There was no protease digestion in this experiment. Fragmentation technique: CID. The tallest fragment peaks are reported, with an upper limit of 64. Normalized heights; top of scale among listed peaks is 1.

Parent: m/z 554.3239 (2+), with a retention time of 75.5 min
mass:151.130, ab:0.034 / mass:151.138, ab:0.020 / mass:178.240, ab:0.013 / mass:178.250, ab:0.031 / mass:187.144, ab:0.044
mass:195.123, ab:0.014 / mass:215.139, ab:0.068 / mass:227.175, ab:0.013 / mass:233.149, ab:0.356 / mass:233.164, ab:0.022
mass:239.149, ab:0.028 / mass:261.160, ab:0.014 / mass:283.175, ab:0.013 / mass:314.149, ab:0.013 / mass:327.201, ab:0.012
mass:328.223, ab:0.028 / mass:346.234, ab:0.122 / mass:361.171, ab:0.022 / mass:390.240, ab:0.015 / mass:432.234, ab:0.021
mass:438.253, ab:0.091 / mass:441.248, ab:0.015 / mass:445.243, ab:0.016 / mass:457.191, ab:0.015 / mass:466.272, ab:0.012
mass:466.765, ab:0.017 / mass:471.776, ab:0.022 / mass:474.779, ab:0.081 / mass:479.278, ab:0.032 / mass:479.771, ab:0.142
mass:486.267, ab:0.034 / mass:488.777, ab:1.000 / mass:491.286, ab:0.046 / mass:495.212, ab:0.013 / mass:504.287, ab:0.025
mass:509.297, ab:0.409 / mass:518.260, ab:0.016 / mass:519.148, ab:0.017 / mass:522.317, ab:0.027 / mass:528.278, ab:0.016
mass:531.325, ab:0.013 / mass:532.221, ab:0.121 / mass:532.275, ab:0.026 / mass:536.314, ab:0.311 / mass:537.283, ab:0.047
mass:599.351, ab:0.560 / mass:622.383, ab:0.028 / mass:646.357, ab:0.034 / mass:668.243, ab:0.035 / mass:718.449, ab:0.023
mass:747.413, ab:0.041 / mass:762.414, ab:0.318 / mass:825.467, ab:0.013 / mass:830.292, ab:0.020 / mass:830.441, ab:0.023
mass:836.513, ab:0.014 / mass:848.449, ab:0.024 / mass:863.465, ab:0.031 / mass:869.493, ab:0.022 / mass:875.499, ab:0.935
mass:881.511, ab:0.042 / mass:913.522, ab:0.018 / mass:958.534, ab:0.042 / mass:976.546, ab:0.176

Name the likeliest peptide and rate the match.
DRTLIYITL 99%

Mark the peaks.
233.149 -> y2+ +TL | 346.234 -> y3+ +I | 509.297 -> y4+ +Y | 622.383 -> y5+ +I | 836.513 -> y7+ +TL | 486.267 -> b4+ | 599.351 -> b5+ +I | 762.414 -> b6+ +Y | 875.499 -> b7+ +I | 438.253 -> b7++ | 976.546 -> b8+ +T | 488.777 -> b8++ | 215.139 -> y2-H2O+ | 328.223 -> y3-H2O+ | 491.286 -> y4-H2O+ | 958.534 -> b8-H2O+ | 479.771 -> b8-H2O++ | 227.175 -> int LI | 390.240 -> int LIY

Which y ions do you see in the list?
y2, y3, y4, y5 and y7.

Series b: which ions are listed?
b4, b5, b6, b7 and b8.

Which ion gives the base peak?
At m/z 488.777: b8++, corresponding to the first 8 residues (DRTLIYIT), charge 2+.

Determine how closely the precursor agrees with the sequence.
Calculation gives m/z 554.3241, hence an error of -0.3 ppm.